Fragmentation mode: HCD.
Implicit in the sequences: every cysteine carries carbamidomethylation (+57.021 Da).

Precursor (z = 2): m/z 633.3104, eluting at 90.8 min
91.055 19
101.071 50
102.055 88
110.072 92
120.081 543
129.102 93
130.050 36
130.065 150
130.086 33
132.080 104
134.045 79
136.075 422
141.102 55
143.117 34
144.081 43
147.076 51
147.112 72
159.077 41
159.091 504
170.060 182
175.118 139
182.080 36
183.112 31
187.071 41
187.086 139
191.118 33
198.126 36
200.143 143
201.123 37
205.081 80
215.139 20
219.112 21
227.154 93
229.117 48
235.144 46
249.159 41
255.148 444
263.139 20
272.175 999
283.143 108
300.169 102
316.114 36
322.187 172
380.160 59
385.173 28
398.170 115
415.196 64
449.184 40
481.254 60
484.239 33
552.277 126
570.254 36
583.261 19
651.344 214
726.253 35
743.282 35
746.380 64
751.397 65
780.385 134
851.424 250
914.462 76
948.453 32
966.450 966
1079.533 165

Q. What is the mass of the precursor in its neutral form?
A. It comes to 1264.606 Da, via (m/z − 1.00728) × 2.

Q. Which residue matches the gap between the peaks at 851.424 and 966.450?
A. The spacing comes out at 115.026. That corresponds to aspartate (D), residue mass 115.027.

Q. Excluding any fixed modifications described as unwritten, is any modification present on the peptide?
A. Negative.

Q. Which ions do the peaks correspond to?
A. 175.118 y1, 322.187 y2, 552.277 y4, 651.344 y5, 780.385 y6, 851.424 y7, 966.450 y8, 1079.533 y9, 300.169 b2, 415.196 b3, 272.175 a2, 159.077 DA-CO internal, 183.112 VT-H2O internal, 187.071 DA internal, 201.123 VT internal, 229.117 ID internal, 316.114 DAE internal, 102.055 immonium E, 120.081 immonium F, 159.091 immonium W

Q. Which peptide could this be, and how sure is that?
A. WIDAEVTEFR
Assignment confidence: 0.99

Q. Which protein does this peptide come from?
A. Unhealthy ribosome biogenesis protein 2 homolog (URB2, Q14146), residues 435 to 444.

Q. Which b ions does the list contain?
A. b2 and b3.